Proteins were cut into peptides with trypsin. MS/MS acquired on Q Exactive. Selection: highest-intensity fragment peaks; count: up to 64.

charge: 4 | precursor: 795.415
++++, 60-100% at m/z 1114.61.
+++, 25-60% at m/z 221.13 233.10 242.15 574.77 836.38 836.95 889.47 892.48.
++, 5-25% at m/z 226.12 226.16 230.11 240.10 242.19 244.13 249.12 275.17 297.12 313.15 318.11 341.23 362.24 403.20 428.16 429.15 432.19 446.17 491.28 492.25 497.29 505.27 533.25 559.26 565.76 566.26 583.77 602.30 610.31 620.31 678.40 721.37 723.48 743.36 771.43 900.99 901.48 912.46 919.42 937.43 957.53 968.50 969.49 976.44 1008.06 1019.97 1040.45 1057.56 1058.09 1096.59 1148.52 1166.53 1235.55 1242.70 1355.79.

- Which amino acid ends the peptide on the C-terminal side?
  Lysine (K)

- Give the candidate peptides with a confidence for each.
  FTDKQSETQTVLQMADLKPKPATEESKK, probability 0.99

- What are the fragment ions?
  y(3) (362.24); y(4) (491.28); y(6) (721.37); y(8) (889.47); y(10) (1114.61); y(11) (1242.70); y(12) (1355.79); y(12) 2+ (678.40); y(14) 2+ (771.43); y(15) 2+ (836.95); y(16) 2+ (900.99); y(17) 2+ (957.53); b(2) (249.12); b(4) (492.25); b(5) (620.31); b(7) (836.38); b(8) (937.43); b(9) 2+ (533.25); b(10) (1166.53); b(10) 2+ (583.77); y(10)-H2O (1096.59); y(16)-NH3 2+ (892.48); b(5)-H2O (602.30); b(8)-H2O (919.42); b(10)-H2O (1148.52); b(10)-H2O 2+ (574.77); a(2) (221.13); int. KP (226.16); int. TQ (230.11); int. LQ (242.15); int. LK (242.19); int. DK (244.13); int. MAD (318.11)